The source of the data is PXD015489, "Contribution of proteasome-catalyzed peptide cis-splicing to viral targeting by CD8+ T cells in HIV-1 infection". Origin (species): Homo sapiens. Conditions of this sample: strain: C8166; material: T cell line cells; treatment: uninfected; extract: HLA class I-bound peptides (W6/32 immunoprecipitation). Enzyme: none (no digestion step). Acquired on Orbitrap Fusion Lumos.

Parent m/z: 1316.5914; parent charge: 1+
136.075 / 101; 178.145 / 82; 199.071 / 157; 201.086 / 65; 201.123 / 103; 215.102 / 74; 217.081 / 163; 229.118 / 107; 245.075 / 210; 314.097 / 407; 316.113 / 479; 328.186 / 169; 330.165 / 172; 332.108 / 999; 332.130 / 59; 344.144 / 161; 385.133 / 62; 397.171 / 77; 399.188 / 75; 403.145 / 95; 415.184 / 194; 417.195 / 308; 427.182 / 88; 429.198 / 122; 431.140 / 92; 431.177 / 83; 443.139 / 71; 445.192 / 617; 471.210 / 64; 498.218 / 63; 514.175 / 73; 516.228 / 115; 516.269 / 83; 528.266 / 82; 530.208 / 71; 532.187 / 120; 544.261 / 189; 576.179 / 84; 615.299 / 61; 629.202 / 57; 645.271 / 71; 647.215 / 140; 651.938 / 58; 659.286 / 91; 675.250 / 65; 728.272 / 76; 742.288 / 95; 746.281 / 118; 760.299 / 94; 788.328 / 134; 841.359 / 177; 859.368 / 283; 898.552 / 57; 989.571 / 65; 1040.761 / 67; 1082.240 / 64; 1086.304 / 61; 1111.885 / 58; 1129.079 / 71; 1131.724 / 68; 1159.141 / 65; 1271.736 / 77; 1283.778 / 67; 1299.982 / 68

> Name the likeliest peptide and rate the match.
#1 DTDIVDEAIYY - 99%

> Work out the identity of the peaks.
b2 217.081 | b3 332.108 | b4 445.192 | b5 544.261 | b6 659.286 | b7 788.328 | b8 859.368 | b8-H2O 841.359 | a4 417.195 | a5 516.269 | internal DEA 316.113 | internal DIV 328.186 | internal TDI 330.165 | internal VDE 344.144 | internal VDEA 415.184 | internal DEAI 429.198 | imm. Y 136.075

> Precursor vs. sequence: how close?
Referenced to the computed m/z of 1316.5893, the error is +1.6 ppm.

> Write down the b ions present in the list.
b2, b3, b4, b5, b6, b7 and b8.

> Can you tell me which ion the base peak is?
mz=332.108; ion=b3; description=the first 3 residues (DTD), charge 1+